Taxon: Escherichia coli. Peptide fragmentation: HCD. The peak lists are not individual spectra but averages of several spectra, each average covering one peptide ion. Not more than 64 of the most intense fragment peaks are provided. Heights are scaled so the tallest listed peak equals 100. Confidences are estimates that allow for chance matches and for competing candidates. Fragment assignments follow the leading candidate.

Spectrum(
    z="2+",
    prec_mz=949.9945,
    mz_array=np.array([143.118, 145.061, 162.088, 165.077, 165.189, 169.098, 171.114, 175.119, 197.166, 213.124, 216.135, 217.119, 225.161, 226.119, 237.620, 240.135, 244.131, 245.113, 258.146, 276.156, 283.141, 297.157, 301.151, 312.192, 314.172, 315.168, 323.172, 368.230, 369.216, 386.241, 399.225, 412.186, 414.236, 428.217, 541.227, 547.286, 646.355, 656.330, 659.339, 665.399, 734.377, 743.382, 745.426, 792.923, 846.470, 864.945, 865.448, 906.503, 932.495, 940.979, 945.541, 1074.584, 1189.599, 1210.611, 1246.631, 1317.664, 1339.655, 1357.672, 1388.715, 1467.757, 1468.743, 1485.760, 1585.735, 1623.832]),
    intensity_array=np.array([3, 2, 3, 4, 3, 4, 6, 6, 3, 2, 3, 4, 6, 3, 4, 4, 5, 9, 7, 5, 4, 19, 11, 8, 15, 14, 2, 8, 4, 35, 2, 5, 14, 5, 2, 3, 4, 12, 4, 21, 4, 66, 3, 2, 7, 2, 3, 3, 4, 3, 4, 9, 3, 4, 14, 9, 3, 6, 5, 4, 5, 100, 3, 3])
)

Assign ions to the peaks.
y2+ +EK	276.156
y4+ +RD	547.286
y5+ +V	646.355
y6+ +V	745.426
y7+ +T	846.470
y8+ +V	945.541
y9+ +E	1074.584
y11+ +GD	1246.631
y12+ +A	1317.664
y12++	659.339
y13+ +A	1388.715
y14+ +P	1485.760
y14++	743.382
y15++ +V	792.923
y17++ +SG	864.945
b2+ +GL	171.114
b3+ +S	258.146
b4+ +G	315.168
b5+ +V	414.236
b17+	1623.832
y14-H2O+	1467.757
y14-NH3+	1468.743
y14-H2O++	734.377
b3-H2O+	240.135
b4-H2O+	297.157
a2+	143.118
a5+	386.241
internal SG	145.061
internal PA	169.098
internal SGV-H2O	226.119
internal SGV	244.131
internal PAAGD	412.186
internal PAAGDE	541.227
y17++ iso1	865.448

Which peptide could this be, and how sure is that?
GLSGVPAAGDEVTVVRDEK (0.99)